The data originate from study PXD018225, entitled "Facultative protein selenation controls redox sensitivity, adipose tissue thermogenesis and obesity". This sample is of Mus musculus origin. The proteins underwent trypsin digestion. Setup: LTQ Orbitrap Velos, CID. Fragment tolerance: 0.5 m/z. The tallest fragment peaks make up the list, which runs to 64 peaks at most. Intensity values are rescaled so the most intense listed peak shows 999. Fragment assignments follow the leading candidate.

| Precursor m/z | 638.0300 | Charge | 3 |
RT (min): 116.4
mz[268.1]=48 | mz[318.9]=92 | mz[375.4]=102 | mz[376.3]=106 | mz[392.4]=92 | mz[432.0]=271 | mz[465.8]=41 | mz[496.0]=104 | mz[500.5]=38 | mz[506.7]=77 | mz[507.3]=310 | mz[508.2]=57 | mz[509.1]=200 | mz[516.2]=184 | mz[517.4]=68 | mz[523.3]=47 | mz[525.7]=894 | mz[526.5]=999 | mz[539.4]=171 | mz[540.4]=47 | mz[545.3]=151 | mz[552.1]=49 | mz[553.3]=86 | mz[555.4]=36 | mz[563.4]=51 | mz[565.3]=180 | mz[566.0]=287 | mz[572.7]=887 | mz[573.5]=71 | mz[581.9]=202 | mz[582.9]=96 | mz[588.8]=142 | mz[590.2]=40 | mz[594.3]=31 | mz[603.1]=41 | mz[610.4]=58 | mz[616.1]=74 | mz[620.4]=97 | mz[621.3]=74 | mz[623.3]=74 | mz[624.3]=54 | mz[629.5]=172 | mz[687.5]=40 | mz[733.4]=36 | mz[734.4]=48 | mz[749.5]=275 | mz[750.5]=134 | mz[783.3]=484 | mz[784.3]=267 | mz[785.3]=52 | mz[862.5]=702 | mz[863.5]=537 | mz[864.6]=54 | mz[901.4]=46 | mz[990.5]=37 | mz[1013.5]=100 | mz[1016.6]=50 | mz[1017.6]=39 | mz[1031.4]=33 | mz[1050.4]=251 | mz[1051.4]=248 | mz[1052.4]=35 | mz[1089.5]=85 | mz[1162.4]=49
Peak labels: 783.3: y7; 392.4: y7^2; 1050.4: y10 +PGL; 525.7: y10^2; 687.5: y13^2 +PIL; 539.4: b3 +(tmt)-IPV; 318.9: b4^2 +P; 749.5: b5 +I; 375.4: b5^2; 862.5: b6 +L; 432.0: b6^2; 1016.6: b8 +PG; 509.1: b8^2; 565.3: b9^2 +L; 540.4: b3 M+1; 750.5: b5 M+1; 784.3: y7 M+1; 1017.6: b8 M+1
Sequence: (tmt)-IPVPILPGLPMNNHGN
P(correct): 0.90
PTMs: a TMT 6/10/11-plex tag on the N-terminus; Formula: C84[13C]4H143N22[15N]O22S; Calculated mass: 1911.0603 Da; Error: +4.1 ppm; Intensity explained: 41%; Cleavages seen: 6 of 15; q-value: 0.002; Source protein: Electron transfer flavoprotein-ubiquinone oxidoreductase, mitochondrial (Etfdh, Q921G7); Protein positions: 155-170; Measured neutral mass: 1911.068 Da; Cleavage: one end was not made by the enzyme; Order not fixed by the main ion series: I1-V3, P7-G8, P10-N16